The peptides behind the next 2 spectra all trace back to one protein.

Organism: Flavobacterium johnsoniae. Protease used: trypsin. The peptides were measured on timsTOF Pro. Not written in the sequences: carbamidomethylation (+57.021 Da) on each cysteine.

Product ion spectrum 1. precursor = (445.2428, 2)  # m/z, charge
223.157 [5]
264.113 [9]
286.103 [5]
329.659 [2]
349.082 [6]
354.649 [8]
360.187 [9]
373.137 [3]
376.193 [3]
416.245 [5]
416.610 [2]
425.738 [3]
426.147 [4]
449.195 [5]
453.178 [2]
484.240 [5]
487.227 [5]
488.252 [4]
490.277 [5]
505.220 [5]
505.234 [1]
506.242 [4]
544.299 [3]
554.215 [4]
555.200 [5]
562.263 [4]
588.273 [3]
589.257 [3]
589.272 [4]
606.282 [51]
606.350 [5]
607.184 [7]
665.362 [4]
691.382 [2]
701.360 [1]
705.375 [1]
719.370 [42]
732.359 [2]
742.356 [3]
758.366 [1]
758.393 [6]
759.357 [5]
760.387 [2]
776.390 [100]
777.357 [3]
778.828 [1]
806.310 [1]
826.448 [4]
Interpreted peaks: 360.187 is y6²⁺; 376.193 is y3; 487.227 is y4-H2O; 505.234 is y4; 588.273 is y5-H2O; 589.257 is y5-NH3; 606.282 is y5; 701.360 is y6-H2O; 719.370 is y6; 759.357 is y7-NH3; 776.390 is y7
Matches:
* IGLTENSR [99%]

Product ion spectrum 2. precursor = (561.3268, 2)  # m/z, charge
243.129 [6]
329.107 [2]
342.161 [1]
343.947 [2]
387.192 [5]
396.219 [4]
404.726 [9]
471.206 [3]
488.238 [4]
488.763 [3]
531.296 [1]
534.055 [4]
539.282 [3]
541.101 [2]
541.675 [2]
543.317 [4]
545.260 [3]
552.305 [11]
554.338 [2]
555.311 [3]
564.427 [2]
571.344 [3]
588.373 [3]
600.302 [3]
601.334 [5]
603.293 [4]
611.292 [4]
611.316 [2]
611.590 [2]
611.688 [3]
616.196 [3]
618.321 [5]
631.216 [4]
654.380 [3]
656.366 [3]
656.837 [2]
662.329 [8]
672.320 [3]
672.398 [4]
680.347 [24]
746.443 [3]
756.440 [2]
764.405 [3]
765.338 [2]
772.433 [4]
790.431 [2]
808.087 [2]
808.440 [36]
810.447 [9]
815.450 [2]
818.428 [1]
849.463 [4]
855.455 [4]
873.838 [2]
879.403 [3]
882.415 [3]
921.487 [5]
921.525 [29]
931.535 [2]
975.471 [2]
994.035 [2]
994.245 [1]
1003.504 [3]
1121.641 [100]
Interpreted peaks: 404.726 is y7²⁺; 571.344 is b5; 654.380 is b6-H2O; 662.329 is y6-H2O; 672.398 is b6; 680.347 is y6; 790.431 is y7-H2O; 808.440 is y7; 921.525 is y8; 1121.641 is precursor
Matches:
* SIIKETTTTK [99%]

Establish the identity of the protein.
Chain length determinant protein (Fjoh_1029, A5FL56).

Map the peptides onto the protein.
IGLTENSR (107-114), SIIKETTTTK (150-159).

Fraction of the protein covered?
6% coverage, from 18 of 325 residues.